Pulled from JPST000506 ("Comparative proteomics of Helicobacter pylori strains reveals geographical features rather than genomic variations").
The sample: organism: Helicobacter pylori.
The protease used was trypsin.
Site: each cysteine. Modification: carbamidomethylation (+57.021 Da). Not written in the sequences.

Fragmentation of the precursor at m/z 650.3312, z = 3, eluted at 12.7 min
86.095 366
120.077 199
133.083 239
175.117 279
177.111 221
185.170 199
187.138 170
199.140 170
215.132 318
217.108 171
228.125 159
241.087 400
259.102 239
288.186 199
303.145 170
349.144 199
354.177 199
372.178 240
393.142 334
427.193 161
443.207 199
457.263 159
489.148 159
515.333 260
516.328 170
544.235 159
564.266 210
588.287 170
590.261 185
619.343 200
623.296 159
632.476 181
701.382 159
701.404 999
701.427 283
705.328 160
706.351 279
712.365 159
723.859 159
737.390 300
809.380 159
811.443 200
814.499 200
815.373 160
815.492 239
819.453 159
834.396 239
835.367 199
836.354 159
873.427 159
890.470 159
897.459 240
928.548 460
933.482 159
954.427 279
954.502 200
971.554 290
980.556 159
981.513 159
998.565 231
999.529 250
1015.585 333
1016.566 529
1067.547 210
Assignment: NGSIAYNDVSNLWNIIR
Match confidence: secure, 99%
Theoretical neutral mass: 1947.9803 Da
Mass error: -4.4 ppm
Intensity explained: 29%
Bond coverage: 8 of 16
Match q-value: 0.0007
Measured neutral mass: 1947.972 Da
Ion assignments:
86.095 366 immonium L/I
120.077 199 n/a
133.083 239 n/a
175.117 279 y1
177.111 221 n/a
185.170 199 n/a
187.138 170 n/a
199.140 170 n/a
215.132 318 n/a
217.108 171 n/a
228.125 159 n/a
241.087 400 n/a
259.102 239 b3
288.186 199 n/a
303.145 170 n/a
349.144 199 n/a
354.177 199 b4-H2O
372.178 240 n/a
393.142 334 int(YND)
427.193 161 n/a
443.207 199 n/a
457.263 159 n/a
489.148 159 n/a
515.333 260 y4
516.328 170 n/a
544.235 159 n/a
564.266 210 n/a
588.287 170 b6-H2O
590.261 185 n/a
619.343 200 n/a
623.296 159 n/a
632.476 181 n/a
701.382 159 n/a
701.404 999 y5
701.427 283 n/a
705.328 160 n/a
706.351 279 n/a
712.365 159 n/a
723.859 159 n/a
737.390 300 n/a
809.380 159 n/a
811.443 200 n/a
814.499 200 y6
815.373 160 n/a
815.492 239 n/a
819.453 159 n/a
834.396 239 n/a
835.367 199 b8
836.354 159 n/a
873.427 159 n/a
890.470 159 n/a
897.459 240 n/a
928.548 460 y7
933.482 159 n/a
954.427 279 n/a
954.502 200 n/a
971.554 290 n/a
980.556 159 n/a
981.513 159 n/a
998.565 231 y8-NH3
999.529 250 n/a
1015.585 333 y8
1016.566 529 n/a
1067.547 210 n/a